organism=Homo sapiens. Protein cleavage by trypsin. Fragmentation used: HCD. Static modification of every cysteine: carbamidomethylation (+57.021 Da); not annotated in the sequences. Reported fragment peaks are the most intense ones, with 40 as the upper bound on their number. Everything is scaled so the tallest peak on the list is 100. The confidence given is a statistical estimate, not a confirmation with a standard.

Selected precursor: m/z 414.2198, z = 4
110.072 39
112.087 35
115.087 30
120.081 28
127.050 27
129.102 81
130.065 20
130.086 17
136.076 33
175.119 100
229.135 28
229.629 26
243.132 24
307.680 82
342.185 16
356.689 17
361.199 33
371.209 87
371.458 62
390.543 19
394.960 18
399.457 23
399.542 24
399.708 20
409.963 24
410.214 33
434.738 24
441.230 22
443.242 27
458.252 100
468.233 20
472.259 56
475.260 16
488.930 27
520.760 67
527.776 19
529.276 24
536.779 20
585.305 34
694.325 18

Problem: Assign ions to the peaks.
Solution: 458.252 (y3), 175.119 (y1), 371.209 (y11⁴⁺), 307.680 (y4²⁺), 520.760 (b9²⁺), 371.458 (y11⁴⁺ isotope), 472.259 (y7²⁺), 112.087 (R-NH3 immonium), 585.305 (y9²⁺), 410.214 (precursor-NH3⁴⁺ isotope), 361.199 (y2), 229.629 (y3²⁺), 409.963 (precursor-NH3⁴⁺), 399.542 (b10³⁺), 243.132 (b4²⁺), 441.230 (y3-NH3), 536.779 (y8²⁺), 468.233 (b4-NH3), 390.543 (y9³⁺), 527.776 (y8-H2O²⁺), 694.325 (b6-NH3)

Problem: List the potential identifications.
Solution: GDRRPELTDRPWR
Probability: 99%
Alternative assignments: n/a